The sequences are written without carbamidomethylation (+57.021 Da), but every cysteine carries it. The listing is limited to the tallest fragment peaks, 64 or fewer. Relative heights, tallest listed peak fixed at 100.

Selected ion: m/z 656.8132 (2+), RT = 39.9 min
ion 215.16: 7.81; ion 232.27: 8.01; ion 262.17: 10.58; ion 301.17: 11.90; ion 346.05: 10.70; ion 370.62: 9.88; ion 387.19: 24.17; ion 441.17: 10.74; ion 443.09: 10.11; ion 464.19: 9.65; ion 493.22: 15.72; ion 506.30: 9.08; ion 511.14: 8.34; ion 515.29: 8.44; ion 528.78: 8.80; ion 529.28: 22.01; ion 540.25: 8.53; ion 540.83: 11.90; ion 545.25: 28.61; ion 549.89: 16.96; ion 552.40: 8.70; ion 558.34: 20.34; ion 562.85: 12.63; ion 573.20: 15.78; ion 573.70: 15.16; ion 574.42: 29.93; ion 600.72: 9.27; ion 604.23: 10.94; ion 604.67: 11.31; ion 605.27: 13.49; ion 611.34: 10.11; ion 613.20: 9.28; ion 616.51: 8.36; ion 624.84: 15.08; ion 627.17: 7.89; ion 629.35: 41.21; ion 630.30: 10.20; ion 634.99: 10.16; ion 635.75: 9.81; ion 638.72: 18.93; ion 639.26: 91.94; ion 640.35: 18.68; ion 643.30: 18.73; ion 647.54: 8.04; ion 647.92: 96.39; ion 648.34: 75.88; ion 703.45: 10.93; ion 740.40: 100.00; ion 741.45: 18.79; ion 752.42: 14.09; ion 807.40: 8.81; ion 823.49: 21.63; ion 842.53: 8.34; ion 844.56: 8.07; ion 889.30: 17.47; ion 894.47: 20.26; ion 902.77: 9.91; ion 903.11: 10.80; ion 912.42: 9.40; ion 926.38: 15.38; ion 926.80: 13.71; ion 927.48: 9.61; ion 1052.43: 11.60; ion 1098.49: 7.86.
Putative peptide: ITGDWPHTTER, probability 98%
Chemical formula: C57H85N17O19 | Calculated mass: 1311.6208 Da | Share of listed intensity explained: 29% | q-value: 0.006 | Protein: K Homology domain-containing protein (AB1Y20_013767, A0AB34IGE5) | Protein positions: 6-16 | Organism: Prymnesium parvum | Measured neutral mass: 1311.612 Da | Order not fixed by the main ion series: I1-T2, G3-D4, T8-R11
Identified fragments:
m/z 740.40: y6
m/z 647.92: precursor-18^2+
m/z 387.19: b4
m/z 741.45: y6 M+1
m/z 643.30: y5
m/z 549.89: y9^2+
m/z 573.20: b5
m/z 926.38: y7
m/z 506.30: y4
m/z 807.40: b7
m/z 1098.49: y9
m/z 215.16: b2

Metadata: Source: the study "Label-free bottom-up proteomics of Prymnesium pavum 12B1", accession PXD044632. The sample was prepared from Prymnesium parvum. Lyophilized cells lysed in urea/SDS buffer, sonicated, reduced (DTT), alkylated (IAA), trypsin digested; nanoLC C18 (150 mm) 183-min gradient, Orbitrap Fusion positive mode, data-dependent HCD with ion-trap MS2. Sample details: strain: 12B1; material: lyophilized cell pellet; extract: tryptic peptides (urea/SDS lysate). For digestion, trypsin was used. The instrument was Orbitrap Fusion, and the fragmentation method was CID. Low-resolution MS/MS; allow 0.5 m/z on fragment masses.